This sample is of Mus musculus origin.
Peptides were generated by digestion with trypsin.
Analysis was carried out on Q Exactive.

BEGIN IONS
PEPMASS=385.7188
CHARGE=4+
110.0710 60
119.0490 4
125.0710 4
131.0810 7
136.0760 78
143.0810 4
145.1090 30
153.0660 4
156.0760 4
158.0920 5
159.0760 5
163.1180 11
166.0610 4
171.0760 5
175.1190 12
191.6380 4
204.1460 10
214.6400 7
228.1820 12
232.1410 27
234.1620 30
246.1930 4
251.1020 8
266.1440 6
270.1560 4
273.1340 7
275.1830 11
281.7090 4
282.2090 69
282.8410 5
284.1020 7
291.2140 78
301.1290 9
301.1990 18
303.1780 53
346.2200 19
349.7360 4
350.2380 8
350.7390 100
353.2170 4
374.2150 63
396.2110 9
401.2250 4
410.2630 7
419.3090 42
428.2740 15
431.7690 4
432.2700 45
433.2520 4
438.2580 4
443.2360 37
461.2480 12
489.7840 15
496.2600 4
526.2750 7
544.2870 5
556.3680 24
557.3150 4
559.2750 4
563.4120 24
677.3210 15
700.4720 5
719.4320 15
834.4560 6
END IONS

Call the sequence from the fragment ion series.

The precursor at m/z 385.7188, charge 4+, has a neutral mass of 1538.846 Da.

y series (read from the C-terminus; start 19.018, water plus a proton):
y1 291.2140: +272.1962 = K(+144.10)
y2 563.4120: +272.1980 = K(+144.10)
y3 700.4720: +137.0600 = H
From the end of the y ladder to the whole peptide (MH+): 839.38 = a gap, not read here

b ions read from the N-terminal end; the starting point is a proton (1.007):
b1 232.1410: +231.1337 = S with the terminal +144.10
b2 303.1780: +71.0370 = A
b3 374.2150: +71.0370 = A
b4 461.2480: +87.0330 = S
b6 677.3210: +216.0730 = possibly D + T, or E + S (order not shown)

Between the cleavages of b 677.3210 and y 700.4720, by the precursor mass: 163.07 = Y

Reading, N- to C-terminus: [+144.1021]-SAAS(216.0730 Da)YHK[+144.1021]K[+144.1021] (unresolved stretches are given as masses).

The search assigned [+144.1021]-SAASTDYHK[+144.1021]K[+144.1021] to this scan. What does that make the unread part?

216.0730 Da is TD, whose residues add up to 216.075.
Total: 1538.842 Da calculated, 1538.846 Da from the precursor.

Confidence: 0.99
Peak annotations: 291.21 y1 +K[+144.1021], 563.41 y2 +K[+144.1021], 282.21 y2^2+, 700.47 y3 +H, 350.74 y3^2+, 234.16 y3^3+, 432.27 y4^2+ +Y, 489.78 y5^2+ +D, 232.14 b1 +[+144.1021]-S, 303.18 b2 +A, 374.22 b3 +A, 461.25 b4 +S, 677.32 b6 +TD, 443.24 b4-H2O, 544.29 b5-H2O, 204.15 a1, 275.18 a2, 346.22 a3, 433.25 a4, 131.08 AS-CO internal, 143.08 AA internal, 159.08 AS internal, 273.13 YH-CO internal, 301.13 YH internal, 410.26 HK[+144.1021] internal, 110.07 H immonium, 136.08 Y immonium, 145.11 cleaved tag